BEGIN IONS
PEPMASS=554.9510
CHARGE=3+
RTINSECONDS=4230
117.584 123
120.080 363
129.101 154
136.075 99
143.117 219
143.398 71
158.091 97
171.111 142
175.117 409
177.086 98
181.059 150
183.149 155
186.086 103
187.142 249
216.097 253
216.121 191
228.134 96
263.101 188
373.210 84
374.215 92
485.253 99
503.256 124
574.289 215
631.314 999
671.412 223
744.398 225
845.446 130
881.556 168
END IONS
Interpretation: SQFDAVGLTLGAEQAR, confident
Formula: C71H115N21O25; Calculated monoisotopic mass: 1661.8373 Da; Mass error: -3.7 ppm; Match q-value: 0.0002; Protein: Glutamate synthase [NADPH] small chain (gltD, A0A0K2GGQ9); Position in protein: 229-244; Taxon: Nitrospira moscoviensis; Measured neutral mass: 1661.831 Da; Stretches of unproven order: S1-Q2, F3-L8, Q14-A15
Identified fragments:
immonium F	120.080
int. AV-CO	143.117
y1-NH3	158.091
int. AV	171.111
y1	175.117
b2	216.097
int. AVG	228.134
int. FD	263.101
y3	374.215
y4	503.256
y5	574.289
y6	631.314
y7	744.398
y8	845.446

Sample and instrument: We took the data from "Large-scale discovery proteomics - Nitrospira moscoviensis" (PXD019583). The sample analysed here came from Nitrospira moscoviensis. The sample: run type: fraction series; strain: M-1; genome: NZ_CP011801.1; material: cells; medium: NOB mineral salts medium with nitrite; setting: membrane bioreactor, steady state; extract: soluble protein fraction, high pH reversed-phase fractionated; fraction: high pH fraction 5. Enzymatic digestion was performed using trypsin. These spectra were measured on Q Exactive.